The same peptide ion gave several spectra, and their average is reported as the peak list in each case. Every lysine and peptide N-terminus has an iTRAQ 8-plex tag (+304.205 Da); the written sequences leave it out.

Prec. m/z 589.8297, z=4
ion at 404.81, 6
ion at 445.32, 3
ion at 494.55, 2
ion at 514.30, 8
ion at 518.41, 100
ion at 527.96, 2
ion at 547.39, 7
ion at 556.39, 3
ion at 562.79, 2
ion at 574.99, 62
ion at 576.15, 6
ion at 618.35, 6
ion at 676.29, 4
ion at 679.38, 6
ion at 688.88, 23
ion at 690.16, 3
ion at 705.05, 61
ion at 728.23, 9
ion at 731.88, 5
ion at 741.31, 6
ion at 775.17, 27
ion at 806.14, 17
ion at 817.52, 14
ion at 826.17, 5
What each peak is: y6^2 (518.41); y7^2 +L (574.99); y9^2 +EV (688.88); y11^2 +AY (806.14); b2 +EL (547.39); b3 +A (618.35); b5 +QA (817.52); b10^2 (705.05)
Potential peptides: {"ELAQAYEVLSDPEKR": "99%"}
Bond coverage: 8 of 14
Residues the ladder does not order: E1-L2, E7-V8, D11-R15

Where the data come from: Source species: Arabidopsis thaliana. Fragmentation by CID. The fragment scans are low resolution (about ±0.5 m/z).